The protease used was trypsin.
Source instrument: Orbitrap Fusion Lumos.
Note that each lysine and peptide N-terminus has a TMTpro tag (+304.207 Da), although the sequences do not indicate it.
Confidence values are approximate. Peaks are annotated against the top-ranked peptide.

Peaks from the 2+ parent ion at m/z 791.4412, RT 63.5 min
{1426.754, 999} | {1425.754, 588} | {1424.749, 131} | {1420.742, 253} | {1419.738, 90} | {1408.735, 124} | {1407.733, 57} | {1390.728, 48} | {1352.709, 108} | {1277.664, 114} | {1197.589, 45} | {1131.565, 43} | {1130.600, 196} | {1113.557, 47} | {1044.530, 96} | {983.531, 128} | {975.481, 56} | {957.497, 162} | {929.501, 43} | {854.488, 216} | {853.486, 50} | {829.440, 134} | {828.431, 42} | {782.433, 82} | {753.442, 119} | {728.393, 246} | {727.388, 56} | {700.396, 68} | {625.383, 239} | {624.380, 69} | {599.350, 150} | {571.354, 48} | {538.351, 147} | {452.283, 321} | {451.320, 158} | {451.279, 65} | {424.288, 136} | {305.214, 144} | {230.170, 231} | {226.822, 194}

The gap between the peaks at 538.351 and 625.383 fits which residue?
Subtraction gives 87.032, which matches the residue mass of serine (S) (87.032).

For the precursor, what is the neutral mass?
Using (m/z − 1.00728) × 2, the mass is 1580.868 Da.

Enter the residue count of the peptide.
8 residues.

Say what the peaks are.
{"whole tag": 305.214, "a1": 424.288, "y1": 451.320, "b1": 452.283, "y2": 538.351, "a2": 571.354, "b2": 599.350, "y3": 625.383, "a3": 700.396, "b3": 728.393, "y4": 753.442, "prec-H2O^2": 782.433, "b4": 829.440, "y5": 854.488, "a5": 929.501, "b5": 957.497, "y6": 983.531, "b6": 1044.530, "b7-H2O": 1113.557, "y7": 1130.600, "b7": 1131.565}

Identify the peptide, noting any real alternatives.
FFETQSSK
How sure: 0.99

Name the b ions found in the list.
b1, b2, b3, b4, b5, b6 and b7.

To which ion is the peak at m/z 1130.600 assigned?
The ion at m/z 1130.600 is y7, corresponding to the last 7 residues (FETQSSK), charge 1+.